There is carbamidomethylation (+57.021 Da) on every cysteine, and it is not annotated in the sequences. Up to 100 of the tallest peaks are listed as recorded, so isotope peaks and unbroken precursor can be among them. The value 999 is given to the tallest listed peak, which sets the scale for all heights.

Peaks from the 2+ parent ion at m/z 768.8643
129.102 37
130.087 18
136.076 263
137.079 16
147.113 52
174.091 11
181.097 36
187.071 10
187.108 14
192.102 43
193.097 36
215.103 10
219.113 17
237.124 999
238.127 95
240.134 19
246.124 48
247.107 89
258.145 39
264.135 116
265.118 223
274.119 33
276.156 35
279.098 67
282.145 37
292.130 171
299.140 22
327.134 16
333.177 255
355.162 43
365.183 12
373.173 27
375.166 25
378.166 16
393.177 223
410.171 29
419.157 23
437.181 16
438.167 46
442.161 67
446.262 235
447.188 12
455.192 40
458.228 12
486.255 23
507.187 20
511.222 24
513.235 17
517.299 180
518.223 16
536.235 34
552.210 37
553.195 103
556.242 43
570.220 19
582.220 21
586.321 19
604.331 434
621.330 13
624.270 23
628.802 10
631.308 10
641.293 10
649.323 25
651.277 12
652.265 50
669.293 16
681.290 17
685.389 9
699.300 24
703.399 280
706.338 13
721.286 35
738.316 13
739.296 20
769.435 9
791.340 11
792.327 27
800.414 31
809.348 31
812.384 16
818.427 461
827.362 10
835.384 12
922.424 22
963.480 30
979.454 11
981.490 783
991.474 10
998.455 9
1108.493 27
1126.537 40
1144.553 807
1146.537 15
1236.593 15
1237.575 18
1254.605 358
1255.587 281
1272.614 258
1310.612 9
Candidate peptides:
- TYQYYDVSALGEK [99%]
PTMs: none
Chemical formula: C70H101N15O24
Calculated monoisotopic mass: 1535.7144 Da
Error: -0.2 ppm
Matched intensity: 85%
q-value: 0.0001
From protein: Cytoplasmic aconitate hydratase (LOC113491646, A0A7E5V8A9)
Order not shown by the fragments: T1-Y2
Peaks accounted for: 129.102 (y1-H2O) | 130.087 (y1-NH3) | 136.076 (immonium Y) | 137.079 (immonium Y M+1) | 147.113 (y1) | 187.071 (int(GE)) | 187.108 (int(VS)) | 215.103 (int(DV)) | 237.124 (a2) | 238.127 (a2 M+1) | 247.107 (b2-H2O) | 258.145 (y2-H2O) | 264.135 (int(YQ-CO)) | 265.118 (b2) | 276.156 (y2) | 279.098 (int(YD)) | 292.130 (int(YQ)) | 299.140 (int(YY-CO)) | 327.134 (int(YY)) | 333.177 (y3) | 365.183 (a3) | 373.173 (int(DVSA)) | 375.166 (b3-H2O) | 378.166 (int(YDV)) | 393.177 (b3) | 442.161 (int(YYD)) | 446.262 (y4) | 455.192 (int(YQY)) | 517.299 (y5) | 556.242 (b4) | 570.220 (int(QYYD)) | 586.321 (y6-H2O) | 604.331 (y6) | 685.389 (y7-H2O) | 703.399 (y7) | 800.414 (y8-H2O) | 818.427 (y8) | 963.480 (y9-H2O) | 981.490 (y9) | 1126.537 (y10-H2O) | 1144.553 (y10) | 1254.605 (y11-H2O) | 1255.587 (y11-NH3) | 1272.614 (y11)

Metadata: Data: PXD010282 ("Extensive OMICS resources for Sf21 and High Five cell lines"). Species listed for the study: Spodoptera frugiperda and Trichoplusia ni. Enzyme: trypsin. Fragments with a clear isotope pattern were recalculated as singly charged ions.